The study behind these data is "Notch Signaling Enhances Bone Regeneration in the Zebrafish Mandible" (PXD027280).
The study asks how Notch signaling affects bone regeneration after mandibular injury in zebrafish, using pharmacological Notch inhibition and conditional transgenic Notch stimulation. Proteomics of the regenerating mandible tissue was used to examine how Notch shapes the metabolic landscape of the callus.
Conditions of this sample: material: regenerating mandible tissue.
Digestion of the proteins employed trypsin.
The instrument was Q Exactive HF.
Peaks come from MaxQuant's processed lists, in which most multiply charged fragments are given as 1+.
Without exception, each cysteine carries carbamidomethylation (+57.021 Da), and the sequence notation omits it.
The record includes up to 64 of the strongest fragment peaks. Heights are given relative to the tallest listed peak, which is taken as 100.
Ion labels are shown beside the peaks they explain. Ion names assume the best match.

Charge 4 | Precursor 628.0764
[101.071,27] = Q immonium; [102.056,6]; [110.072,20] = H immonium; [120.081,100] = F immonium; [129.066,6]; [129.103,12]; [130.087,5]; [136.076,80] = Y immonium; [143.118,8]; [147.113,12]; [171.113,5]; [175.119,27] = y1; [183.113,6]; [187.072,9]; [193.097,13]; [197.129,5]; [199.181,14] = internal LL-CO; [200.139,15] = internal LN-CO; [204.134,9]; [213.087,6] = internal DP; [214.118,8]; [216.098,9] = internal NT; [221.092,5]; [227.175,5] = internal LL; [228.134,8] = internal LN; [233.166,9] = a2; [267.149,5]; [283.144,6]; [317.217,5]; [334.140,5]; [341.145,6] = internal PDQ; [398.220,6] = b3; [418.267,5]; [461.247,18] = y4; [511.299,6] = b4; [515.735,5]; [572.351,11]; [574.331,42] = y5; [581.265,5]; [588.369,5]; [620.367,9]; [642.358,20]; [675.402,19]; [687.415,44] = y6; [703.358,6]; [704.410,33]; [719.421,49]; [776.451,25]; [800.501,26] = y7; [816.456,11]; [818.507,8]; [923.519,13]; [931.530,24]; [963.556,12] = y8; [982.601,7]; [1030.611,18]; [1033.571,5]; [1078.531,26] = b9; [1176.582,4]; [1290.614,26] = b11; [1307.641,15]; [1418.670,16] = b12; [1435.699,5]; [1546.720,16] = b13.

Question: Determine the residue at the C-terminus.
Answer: Arginine, written R.

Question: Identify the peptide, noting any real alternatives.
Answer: FIHLLHSDDPDQQYLILNTAR
Probability correct: 99%